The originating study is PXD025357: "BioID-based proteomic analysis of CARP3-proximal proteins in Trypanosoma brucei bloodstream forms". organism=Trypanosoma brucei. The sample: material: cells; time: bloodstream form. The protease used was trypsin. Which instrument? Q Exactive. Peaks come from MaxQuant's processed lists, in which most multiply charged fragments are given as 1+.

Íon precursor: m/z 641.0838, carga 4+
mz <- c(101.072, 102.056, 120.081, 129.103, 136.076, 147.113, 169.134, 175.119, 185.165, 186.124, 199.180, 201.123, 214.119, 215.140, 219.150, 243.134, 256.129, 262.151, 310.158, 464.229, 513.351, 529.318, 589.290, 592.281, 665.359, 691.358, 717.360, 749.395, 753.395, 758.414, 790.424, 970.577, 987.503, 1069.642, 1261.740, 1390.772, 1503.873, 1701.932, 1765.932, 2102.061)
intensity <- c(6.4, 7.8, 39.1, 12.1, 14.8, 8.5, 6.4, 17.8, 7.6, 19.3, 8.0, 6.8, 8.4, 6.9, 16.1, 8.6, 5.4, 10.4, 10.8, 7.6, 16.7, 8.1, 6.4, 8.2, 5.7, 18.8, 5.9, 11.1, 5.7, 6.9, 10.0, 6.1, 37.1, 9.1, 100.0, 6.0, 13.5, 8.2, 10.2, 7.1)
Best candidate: no reliable match
Neutral mass: 2560.306 Da